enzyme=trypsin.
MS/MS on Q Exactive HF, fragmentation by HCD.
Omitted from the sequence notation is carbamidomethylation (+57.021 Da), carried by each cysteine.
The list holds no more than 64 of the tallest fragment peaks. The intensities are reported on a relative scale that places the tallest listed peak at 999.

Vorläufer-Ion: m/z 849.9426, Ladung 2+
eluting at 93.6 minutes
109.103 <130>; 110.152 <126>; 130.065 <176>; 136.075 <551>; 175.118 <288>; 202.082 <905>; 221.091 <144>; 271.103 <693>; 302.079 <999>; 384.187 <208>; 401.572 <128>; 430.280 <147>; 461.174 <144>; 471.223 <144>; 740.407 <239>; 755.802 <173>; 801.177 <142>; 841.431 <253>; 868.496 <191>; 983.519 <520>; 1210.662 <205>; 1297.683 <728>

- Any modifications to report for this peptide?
  Nope.

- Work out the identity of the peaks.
  175.118: y1 +R
430.280: y4 +ALA
740.407: y6 +YF
868.496: y7 +K
983.519: y8 +D
1210.662: y10 +NL
1297.683: y11 +S
202.082: b2 +NS
271.103: b3-18
384.187: b4-18
471.223: b5-18
841.431: prec-17^2
136.075: imm Y

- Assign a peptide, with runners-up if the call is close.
  NSSLSNLDKYFALAR
Match confidence: 99%

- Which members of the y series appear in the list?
  y1, y4, y6, y7, y8, y10 and y11.